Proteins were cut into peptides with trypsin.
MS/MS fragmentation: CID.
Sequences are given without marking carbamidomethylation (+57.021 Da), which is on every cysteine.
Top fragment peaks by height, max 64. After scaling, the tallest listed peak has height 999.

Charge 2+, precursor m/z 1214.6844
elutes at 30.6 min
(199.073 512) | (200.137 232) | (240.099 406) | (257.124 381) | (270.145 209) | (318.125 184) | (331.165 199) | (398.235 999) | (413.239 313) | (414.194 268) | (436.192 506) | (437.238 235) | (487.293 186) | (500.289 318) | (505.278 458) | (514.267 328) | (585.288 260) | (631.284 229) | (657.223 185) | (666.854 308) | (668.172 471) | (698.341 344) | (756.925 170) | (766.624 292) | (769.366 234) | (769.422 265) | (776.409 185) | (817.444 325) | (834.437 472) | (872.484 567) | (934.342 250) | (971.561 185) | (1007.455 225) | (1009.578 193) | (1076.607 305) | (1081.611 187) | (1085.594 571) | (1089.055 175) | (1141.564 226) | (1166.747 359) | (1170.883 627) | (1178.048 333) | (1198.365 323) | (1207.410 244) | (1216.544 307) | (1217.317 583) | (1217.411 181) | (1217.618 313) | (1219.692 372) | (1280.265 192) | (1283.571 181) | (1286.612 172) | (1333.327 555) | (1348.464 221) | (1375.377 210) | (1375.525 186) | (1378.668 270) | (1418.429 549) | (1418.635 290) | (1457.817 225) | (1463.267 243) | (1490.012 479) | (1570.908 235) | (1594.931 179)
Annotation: 505.278 y4, 1457.817 y12, 1570.908 y13 +I, 971.561 b9, 1085.594 b10 +N
Top hit: ILGQEVAFININKELLQQVMK, probability 0.60